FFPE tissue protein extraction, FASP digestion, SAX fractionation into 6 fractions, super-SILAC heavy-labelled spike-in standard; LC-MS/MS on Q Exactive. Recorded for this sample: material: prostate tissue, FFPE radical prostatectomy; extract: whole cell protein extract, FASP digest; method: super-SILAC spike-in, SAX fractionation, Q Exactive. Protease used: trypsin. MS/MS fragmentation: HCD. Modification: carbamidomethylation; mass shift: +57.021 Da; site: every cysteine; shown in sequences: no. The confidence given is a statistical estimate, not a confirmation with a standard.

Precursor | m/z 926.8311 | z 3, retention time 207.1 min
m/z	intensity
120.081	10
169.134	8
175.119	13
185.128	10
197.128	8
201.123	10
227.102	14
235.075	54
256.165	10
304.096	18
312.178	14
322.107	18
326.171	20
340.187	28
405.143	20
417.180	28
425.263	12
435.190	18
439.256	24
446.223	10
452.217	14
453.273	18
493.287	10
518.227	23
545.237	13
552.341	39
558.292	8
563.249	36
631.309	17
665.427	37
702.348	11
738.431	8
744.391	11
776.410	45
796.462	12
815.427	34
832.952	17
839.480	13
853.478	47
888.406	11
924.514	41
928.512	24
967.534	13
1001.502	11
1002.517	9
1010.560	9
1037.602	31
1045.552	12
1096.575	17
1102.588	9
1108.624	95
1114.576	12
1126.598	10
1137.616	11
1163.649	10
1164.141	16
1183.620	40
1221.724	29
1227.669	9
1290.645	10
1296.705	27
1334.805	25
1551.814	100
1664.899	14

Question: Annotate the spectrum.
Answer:
  1551.814 y14
  1108.624 y20(2+)
  235.075 b2
  776.410 y14(2+)
  1183.620 y10
  552.341 internal-PVELL
  665.427 internal-PVELLL
  563.249 b5
  417.180 b4-18
  1296.705 y11
  439.256 internal-PVEL
  326.171 internal-PVE
  322.107 b3
  304.096 b3-18
  435.190 b4
  1096.575 y9
  832.952 y15(2+)
  1164.141 y21-17(2+)
  312.178 y2
  1664.899 y15
  175.119 y1
  839.480 y7
  967.534 y8
  545.237 b5-18
  425.263 y3
  1114.576 b10
  1001.502 b9
  888.406 b8
  1163.649 y21-18(2+)
  201.123 internal-SL
  185.128 internal-AL
  1227.669 b11
  1010.560 y18(2+)
  169.134 internal-PV-28
  197.128 internal-PV
  738.431 y6

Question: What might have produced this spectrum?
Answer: M[+15.9949]SSLQPVELLLPSALSEQTEALIHR
How sure: very high